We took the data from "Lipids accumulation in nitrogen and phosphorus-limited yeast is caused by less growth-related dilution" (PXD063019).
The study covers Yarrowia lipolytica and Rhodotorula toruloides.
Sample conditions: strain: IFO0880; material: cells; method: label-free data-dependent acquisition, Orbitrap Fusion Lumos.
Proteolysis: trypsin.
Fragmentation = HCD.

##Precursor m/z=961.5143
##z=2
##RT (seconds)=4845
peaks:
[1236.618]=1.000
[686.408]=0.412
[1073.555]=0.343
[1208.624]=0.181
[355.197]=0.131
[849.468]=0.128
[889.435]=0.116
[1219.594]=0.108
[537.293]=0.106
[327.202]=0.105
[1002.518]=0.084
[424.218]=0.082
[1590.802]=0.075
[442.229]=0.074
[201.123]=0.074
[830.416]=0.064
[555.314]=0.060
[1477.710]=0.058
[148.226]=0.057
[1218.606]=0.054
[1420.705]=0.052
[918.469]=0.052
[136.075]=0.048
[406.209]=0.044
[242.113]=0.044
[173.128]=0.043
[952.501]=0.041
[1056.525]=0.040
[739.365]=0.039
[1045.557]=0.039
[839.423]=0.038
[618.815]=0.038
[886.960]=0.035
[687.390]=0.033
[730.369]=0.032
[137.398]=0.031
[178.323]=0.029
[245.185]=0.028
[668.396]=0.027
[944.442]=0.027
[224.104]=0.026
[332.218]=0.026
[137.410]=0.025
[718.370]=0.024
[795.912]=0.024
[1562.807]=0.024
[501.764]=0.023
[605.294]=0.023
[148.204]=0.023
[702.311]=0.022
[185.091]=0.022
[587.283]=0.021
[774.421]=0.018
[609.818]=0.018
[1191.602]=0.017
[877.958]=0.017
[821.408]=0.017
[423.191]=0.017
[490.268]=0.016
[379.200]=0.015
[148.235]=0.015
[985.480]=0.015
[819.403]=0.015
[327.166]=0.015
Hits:
  QRLTSTSDLAYPSGISLL, probability 99%
Bonds covered: 8 of 17 | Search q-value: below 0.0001 | Order not fixed by the main ion series: Q1-D8, P12-S13
Fragment assignments:
mz,ion
136.075,imm. Y
173.128,internal-IS-CO
185.091,internal-PS
201.123,internal-IS
224.104,internal-PSG-H2O
242.113,internal-PSG
245.185,y(2)
332.218,y(3)
355.197,internal-PSGI
442.229,internal-PSGIS
501.764,b(9) 2+
555.314,internal-PSGISL
618.815,b(11) 2+
668.396,y(7)-H2O
686.408,y(7)
730.369,b(14)-H2O 2+
739.365,b(14) 2+
795.912,b(15) 2+
830.416,b(16)-H2O 2+
839.423,b(16) 2+
849.468,y(8)
886.960,b(17)-H2O 2+
889.435,b(8)
952.501,prec-H2O 2+
1002.518,b(9)
1045.557,a(10)
1056.525,b(10)-NH3
1073.555,b(10)
1208.624,a(11)
1218.606,b(11)-H2O
1219.594,b(11)-NH3
1236.618,b(11)
1420.705,b(13)
1477.710,b(14)
1562.807,a(15)
1590.802,b(15)